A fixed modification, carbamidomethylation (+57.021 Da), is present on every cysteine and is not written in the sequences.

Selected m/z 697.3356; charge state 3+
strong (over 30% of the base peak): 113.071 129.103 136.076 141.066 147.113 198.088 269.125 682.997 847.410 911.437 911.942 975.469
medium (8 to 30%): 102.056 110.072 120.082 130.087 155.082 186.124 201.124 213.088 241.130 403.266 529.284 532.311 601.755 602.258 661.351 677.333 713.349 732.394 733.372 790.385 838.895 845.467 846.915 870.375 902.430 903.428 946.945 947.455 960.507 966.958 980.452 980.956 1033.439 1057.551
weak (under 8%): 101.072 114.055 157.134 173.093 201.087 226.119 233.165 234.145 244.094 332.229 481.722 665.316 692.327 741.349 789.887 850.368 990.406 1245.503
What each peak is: 102.056 imm E, 113.071 a1, 129.103 y1-H2O, 130.087 y1-NH3, 136.076 imm Y, 141.066 b1, 147.113 y1, 173.093 int AE-CO, 186.124 int GK, 198.088 b2, 201.087 int AE, 213.088 int PD, 241.130 a3, 244.094 int EN, 269.125 b3, 332.229 y3, 403.266 y4, 529.284 y10^2, 532.311 y5, 661.351 y6, 732.394 y7, 789.887 y14^2, 845.467 y8, 846.915 y15^2, 847.410 y15^2 M+1, 870.375 b8, 902.430 y16-H2O^2, 911.437 y16^2, 911.942 y16^2 M+1, 946.945 y17^2, 960.507 y9, 966.958 y18-NH3^2, 975.469 y18^2, 1033.439 b9, 1057.551 y10, 1245.503 b11
Proposed peptide: [Carbamyl]-PGAENSRDYPDLAEEAGKK 0.99
Mods: carbamylation on the N-terminus
Calculated monoisotopic mass: 2088.9712 Da
Explained intensity: 74%
Backbone bonds with an ion: 15 of 18
Protein: Sterol carrier protein 2 (SCP2, P22307)
Residues: 27-45
Measured neutral mass: 2088.985 Da

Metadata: Taxonomy: Homo sapiens. The sample: method: Q Exactive, LC-MS/MS. The digesting enzyme was trypsin. Frag. method: HCD.